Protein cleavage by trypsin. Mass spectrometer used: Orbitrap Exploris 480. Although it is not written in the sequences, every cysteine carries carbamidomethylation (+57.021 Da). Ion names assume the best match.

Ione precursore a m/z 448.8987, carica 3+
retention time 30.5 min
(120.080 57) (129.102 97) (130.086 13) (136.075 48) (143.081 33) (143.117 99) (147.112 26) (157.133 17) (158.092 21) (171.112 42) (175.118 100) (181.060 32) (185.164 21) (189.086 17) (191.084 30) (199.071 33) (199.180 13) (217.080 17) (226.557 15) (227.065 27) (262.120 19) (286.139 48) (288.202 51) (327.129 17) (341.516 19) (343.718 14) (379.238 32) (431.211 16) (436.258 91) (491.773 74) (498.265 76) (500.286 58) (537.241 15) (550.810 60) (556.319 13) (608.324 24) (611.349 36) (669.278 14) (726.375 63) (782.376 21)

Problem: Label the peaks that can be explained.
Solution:
158.092: y1-NH3
175.118: y1
217.080: a2
227.065: b2-H2O
288.202: y2
343.718: y5++
379.238: y6++
436.258: y7++
491.773: y8-NH3++
500.286: y8++
550.810: y9++
556.319: y4-NH3
608.324: y10++

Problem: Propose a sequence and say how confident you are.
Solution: EDTQNALREIR
Probability: 0.99
Competing matches: nothing close